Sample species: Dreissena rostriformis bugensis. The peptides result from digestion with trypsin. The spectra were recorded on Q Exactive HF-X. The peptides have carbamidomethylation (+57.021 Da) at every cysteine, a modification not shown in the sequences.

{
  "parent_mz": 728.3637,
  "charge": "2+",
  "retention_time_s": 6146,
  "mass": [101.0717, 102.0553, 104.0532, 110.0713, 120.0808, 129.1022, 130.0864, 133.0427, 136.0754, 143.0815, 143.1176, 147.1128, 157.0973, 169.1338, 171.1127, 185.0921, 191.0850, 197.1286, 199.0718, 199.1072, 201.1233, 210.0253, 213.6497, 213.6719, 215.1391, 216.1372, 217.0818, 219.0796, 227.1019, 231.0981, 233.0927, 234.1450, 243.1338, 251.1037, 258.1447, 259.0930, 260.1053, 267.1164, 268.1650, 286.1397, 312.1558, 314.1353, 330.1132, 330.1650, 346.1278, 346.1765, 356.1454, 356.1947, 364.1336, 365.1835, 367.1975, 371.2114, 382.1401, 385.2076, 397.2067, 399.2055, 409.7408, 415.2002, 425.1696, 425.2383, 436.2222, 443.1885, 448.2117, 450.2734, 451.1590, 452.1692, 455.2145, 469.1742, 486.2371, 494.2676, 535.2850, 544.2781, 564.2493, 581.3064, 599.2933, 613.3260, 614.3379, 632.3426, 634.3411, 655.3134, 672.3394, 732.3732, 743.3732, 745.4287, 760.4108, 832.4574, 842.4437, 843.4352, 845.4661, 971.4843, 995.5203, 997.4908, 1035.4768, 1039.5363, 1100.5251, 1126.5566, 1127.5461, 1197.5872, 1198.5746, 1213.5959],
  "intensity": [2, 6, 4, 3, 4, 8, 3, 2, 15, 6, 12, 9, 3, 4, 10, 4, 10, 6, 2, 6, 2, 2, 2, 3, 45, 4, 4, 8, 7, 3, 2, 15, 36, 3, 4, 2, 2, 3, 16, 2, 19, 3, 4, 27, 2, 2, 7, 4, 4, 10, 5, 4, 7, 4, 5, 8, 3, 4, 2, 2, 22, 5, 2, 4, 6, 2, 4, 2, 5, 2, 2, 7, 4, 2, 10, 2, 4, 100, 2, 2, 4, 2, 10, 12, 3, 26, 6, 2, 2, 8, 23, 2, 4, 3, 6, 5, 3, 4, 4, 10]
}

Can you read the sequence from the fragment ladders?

Precursor (2+) at m/z 728.3637: neutral mass 1454.713 Da.

y series, C-terminal residue first, counted from water plus a proton (19.018):
y1 147.1128: +128.0950 = K
y2 234.1450: +87.0322 = S
y3 365.1835: +131.0385 = M
y4 436.2222: +71.0387 = A
y5 535.2850: +99.0628 = V
y6 632.3426: +97.0576 = P
y7 745.4287: +113.0861 = L/I
y8 832.4574: +87.0287 = S
y9 995.5203: +163.0629 = Y
y10 1126.5566: +131.0363 = M
y11 1213.5959: +87.0393 = S
Interval from the last y ion to the full peptide (MH+): 242.12 = a mass that would fit E + L/I, or K + N

Series: b; read from: N-terminus; start: a proton (1.007):
b2 243.1338: +242.1265 = a mass that would fit E + L/I, or K + N
b3 330.1650: +87.0312 = S

Putting the steps together: [gap 242.1265]SMYSLPVAMSK. This is not a full sequence. L is written for L/I.

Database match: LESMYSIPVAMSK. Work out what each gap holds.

Gap 242.1265 -> LE (242.127)
Calculated mass 1454.715 Da; observed 1454.713 Da.

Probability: 99%
Assigned peaks:
  102.0553 immonium E
  104.0532 immonium M
  129.1022 y(1)-H2O
  130.0864 y(1)-NH3
  136.0754 immonium Y
  143.1176 int. VA-CO
  147.1128 y(1)
  169.1338 int. PV-CO
  171.1127 int. VA
  191.0850 int. SM-CO
  197.1286 int. PV
  199.0718 int. ES-H2O
  201.1233 int. SI
  215.1391 a(2)
  216.1372 y(2)-H2O
  217.0818 int. ES
  219.0796 int. SM
  233.0927 int. YS-H2O
  234.1450 y(2)
  243.1338 b(2)
  251.1037 int. YS
  268.1650 int. PVA
  312.1558 b(3)-H2O
  330.1650 b(3)
  364.1336 int. SMY-H2O
  365.1835 y(3)
  382.1401 int. SMY
  399.2055 int. PVAM
  436.2222 y(4)
  469.1742 int. SMYS
  486.2371 int. PVAMS
  535.2850 y(5)
  614.3379 y(6)-H2O
  632.3426 y(6)
  745.4287 y(7)
  832.4574 y(8)
  995.5203 y(9)
  1126.5566 y(10)
  1213.5959 y(11)